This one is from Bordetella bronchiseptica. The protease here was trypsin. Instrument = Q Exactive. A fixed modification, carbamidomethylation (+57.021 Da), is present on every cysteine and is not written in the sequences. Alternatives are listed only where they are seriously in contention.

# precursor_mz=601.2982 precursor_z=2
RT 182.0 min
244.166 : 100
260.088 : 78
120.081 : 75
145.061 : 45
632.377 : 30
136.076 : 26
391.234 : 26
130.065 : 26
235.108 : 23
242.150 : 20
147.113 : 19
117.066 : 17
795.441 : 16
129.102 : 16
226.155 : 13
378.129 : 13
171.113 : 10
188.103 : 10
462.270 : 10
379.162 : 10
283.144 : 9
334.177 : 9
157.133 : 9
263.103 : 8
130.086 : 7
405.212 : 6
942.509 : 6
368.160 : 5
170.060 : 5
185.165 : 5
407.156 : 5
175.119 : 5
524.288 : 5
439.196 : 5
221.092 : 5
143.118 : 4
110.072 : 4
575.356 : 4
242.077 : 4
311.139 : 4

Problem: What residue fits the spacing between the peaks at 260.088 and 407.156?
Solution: Here the gap is 147.068, a match for phenylalanine (F) with its residue mass of 147.068.

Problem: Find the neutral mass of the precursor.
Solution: 1200.582 Da, i.e. (m/z − 1.00728) × 2.

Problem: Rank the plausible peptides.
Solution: SGDFYGIAFPK
Certainty: 99%

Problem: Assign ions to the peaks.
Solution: 147.113 = y1, 244.166 = y2, 391.234 = y3, 462.270 = y4, 575.356 = y5, 632.377 = y6, 795.441 = y7, 942.509 = y8, 145.061 = b2, 260.088 = b3, 407.156 = b4, 129.102 = y1-H2O, 130.086 = y1-NH3, 226.155 = y2-H2O, 242.077 = b3-H2O, 117.066 = a2, 379.162 = a4, 143.118 = int(GI-CO), 171.113 = int(GI), 221.092 = int(YG), 235.108 = int(DF-CO), 242.150 = int(GIA), 263.103 = int(DF), 283.144 = int(FY-CO), 311.139 = int(FY), 334.177 = int(YGI), 368.160 = int(FYG), 405.212 = int(YGIA), 120.081 = imm F, 136.076 = imm Y

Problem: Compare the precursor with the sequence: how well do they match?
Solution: By calculation the m/z is 601.2980, which means an error of +0.3 ppm.

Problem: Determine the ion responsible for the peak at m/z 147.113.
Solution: The peak at m/z 147.113 is assigned to y1, which represents the last residue (K), charge 1+.

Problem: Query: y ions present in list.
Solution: y1, y2, y3, y4, y5, y6, y7 and y8.